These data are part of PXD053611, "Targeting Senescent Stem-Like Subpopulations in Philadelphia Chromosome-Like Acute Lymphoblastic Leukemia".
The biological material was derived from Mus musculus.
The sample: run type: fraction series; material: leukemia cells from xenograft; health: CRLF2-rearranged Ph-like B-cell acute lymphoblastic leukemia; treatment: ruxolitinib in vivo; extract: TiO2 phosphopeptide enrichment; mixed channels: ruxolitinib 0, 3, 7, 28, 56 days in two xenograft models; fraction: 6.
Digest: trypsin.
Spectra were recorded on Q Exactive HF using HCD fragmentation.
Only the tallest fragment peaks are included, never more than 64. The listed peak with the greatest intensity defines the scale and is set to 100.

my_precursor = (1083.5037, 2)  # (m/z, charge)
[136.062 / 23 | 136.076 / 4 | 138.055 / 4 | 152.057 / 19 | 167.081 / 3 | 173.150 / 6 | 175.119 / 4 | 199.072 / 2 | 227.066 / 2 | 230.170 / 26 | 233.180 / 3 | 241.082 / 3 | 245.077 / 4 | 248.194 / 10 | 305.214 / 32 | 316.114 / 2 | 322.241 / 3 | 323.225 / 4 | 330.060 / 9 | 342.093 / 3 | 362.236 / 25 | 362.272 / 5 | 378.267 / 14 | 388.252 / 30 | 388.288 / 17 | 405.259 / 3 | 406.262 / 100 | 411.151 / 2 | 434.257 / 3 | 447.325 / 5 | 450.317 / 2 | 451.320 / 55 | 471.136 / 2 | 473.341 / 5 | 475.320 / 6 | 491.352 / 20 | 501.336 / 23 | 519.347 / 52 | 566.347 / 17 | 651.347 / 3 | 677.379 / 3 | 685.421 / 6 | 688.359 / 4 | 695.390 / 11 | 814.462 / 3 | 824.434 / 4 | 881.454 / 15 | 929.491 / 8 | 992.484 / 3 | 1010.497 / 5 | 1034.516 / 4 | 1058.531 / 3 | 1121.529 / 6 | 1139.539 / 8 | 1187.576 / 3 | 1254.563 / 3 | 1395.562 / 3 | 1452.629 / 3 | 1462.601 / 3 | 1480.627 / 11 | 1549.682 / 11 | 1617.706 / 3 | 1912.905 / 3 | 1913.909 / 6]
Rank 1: [+304.2071]-TLPS[+79.9663]EDEEGEEDK[+304.2071]
Estimated confidence: very high, 99%
Formula: C75[13C]14H143N16[15N]4O39P; Backbone bonds with an ion: 10 of 12; Protein match: Nesprin-1 (Syne1, Q6ZWR6); Position in protein: 8305-8317; Protein's organism: Mus musculus; Neutral mass: 2164.993 Da; Residues whose order the peaks leave open: P3-E5
Annotation: 227.066 ED-18 internal; 245.077 ED internal; 305.214 cleaved tag; 316.114 EEG internal; 378.267 a1; 406.262 b1; 451.320 y1; 491.352 a2; 501.336 b2-18; 519.347 b2; 566.347 y2; 677.379 y3-18; 685.421 b4-98; 695.390 y3; 814.462 b5-98; 824.434 y4; 881.454 y5; 929.491 b6-98; 992.484 y6-18; 1010.497 y6; 1034.516 p-98^2; 1058.531 b7-98; 1121.529 y7-18; 1139.539 y7; 1187.576 b8-98; 1254.563 y8; 1452.629 y10-98; 1549.682 y11-98; 1617.706 b12-98